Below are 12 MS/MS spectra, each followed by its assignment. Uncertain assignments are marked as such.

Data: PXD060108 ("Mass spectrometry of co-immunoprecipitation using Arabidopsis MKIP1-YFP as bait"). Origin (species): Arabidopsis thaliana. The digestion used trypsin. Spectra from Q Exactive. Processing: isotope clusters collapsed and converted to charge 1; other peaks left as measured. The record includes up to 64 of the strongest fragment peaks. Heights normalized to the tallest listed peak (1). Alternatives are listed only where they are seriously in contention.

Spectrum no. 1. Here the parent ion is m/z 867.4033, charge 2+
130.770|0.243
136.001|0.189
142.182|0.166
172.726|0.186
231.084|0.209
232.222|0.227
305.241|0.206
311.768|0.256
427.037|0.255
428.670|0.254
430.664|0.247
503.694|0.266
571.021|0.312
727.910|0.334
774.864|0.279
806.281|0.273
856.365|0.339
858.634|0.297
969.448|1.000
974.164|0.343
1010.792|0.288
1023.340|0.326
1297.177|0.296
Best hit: SSYDRRFADPNSYR
Chance of being right: 60%
Assigned peaks: y8 = 969.448

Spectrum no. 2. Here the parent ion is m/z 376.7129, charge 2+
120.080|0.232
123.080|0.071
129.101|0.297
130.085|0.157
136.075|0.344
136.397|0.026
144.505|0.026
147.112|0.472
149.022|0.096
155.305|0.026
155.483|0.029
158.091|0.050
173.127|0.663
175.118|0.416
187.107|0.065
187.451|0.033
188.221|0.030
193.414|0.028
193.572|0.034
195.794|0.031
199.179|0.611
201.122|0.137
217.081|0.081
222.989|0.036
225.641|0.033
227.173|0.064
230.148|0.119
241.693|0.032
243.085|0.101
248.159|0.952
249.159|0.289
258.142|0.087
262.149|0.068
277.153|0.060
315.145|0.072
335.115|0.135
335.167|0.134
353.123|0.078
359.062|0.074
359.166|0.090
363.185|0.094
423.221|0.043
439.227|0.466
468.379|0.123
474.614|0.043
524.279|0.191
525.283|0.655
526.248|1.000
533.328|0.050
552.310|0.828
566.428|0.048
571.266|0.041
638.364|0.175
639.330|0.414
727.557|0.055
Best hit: unknown

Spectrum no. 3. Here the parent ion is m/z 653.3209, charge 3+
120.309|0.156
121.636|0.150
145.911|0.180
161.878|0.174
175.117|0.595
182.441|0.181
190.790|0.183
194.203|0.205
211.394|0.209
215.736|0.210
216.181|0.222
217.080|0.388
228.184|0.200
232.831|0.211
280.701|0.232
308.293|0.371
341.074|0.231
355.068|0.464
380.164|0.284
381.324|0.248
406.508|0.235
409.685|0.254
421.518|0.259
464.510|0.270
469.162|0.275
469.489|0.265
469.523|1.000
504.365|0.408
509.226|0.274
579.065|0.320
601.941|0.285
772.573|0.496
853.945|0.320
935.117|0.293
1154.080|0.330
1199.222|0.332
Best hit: unknown

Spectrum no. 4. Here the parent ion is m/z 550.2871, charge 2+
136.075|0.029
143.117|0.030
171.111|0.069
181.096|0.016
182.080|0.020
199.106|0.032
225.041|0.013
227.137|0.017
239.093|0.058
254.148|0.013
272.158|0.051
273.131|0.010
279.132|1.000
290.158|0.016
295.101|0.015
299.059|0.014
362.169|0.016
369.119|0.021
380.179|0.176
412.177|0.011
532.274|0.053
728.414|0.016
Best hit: not identified

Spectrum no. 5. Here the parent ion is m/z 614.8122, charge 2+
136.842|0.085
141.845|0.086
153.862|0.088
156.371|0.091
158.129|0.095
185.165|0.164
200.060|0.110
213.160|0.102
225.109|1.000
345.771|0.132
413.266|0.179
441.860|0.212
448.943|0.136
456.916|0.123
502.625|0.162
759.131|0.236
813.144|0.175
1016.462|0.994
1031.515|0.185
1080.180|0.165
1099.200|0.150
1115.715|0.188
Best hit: no peptide assigned

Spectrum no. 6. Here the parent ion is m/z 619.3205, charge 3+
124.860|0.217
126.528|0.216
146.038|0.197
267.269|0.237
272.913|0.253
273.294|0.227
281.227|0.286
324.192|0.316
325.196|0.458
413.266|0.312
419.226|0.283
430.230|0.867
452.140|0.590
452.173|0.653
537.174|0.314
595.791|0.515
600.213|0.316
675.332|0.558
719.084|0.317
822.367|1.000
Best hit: no peptide assigned

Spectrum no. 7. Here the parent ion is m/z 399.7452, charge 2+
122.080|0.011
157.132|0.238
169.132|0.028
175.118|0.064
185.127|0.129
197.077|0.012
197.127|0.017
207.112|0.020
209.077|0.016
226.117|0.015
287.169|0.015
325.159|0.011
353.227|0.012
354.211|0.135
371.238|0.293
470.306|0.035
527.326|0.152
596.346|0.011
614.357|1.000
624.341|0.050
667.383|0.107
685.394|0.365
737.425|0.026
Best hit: unassigned

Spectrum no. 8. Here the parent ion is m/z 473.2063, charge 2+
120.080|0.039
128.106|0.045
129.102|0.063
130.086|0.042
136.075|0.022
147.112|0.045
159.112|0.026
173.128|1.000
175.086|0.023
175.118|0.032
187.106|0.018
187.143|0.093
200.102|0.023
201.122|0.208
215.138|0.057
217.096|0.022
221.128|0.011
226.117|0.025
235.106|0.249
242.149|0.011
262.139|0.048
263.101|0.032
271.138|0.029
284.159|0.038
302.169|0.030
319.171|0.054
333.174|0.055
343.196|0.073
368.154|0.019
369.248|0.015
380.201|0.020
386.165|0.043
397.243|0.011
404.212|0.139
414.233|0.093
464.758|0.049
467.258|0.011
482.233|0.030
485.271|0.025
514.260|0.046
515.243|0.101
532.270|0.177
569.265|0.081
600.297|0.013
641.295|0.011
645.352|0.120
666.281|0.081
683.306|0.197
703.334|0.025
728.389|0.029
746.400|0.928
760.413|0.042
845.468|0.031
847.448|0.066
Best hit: DFNSYGSR
Chance of being right: 90%
Theoretical neutral mass: 944.3988 Da
Bonds covered: 5 of 7
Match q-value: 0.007
Stretches of unproven order: D1-F2, G6-S7
Assigned peaks: imm(F) = 120.080, imm(Y) = 136.075, y1 = 175.118, a2 = 235.106, b2 = 263.101, y3 = 319.171, y4 = 482.233, y5 = 569.265, y6-17 = 666.281, y6 = 683.306

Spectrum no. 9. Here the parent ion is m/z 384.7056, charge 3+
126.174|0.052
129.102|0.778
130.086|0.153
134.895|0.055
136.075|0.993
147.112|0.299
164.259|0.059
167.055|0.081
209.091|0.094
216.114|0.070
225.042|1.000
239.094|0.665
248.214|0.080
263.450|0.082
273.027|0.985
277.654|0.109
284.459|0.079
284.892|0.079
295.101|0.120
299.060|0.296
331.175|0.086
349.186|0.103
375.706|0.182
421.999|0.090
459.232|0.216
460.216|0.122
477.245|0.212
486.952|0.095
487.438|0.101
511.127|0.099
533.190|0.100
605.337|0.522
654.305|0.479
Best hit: no confident match

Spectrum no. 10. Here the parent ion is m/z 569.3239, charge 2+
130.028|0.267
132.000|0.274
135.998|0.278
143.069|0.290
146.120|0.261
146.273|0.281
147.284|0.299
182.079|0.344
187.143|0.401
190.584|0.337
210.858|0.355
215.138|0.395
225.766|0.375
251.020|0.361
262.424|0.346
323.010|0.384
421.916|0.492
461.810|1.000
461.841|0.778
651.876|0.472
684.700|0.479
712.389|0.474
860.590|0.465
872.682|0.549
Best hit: unidentified

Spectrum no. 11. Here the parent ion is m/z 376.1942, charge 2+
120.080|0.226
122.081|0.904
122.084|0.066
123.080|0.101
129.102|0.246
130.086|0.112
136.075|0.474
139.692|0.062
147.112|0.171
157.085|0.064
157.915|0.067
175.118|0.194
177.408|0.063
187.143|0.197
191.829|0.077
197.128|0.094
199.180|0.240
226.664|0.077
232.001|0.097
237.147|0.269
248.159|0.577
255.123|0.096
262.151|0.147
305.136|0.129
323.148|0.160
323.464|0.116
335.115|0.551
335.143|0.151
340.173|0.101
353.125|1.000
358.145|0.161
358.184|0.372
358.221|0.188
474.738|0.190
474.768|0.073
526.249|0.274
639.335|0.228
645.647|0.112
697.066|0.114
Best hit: unknown

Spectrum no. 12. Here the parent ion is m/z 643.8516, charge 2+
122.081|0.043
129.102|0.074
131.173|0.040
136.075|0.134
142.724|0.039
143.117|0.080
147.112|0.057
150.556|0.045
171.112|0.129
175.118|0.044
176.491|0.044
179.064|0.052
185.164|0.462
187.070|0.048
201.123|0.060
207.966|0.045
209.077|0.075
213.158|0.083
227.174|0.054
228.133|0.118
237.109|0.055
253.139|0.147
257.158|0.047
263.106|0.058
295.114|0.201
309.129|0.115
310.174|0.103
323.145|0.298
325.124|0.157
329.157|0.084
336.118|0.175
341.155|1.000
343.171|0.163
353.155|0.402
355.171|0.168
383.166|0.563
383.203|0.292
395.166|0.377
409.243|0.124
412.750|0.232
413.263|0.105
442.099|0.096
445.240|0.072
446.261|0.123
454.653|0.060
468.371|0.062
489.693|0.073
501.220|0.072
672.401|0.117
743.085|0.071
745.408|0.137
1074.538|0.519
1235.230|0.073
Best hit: VLSNQEAVDAIK
Chance of being right: 65%
Assigned peaks: y1-18 = 129.102, y1 = 147.112, a2 = 185.164, b2 = 213.158, y4 = 446.261, y7 = 745.408, y10 = 1074.538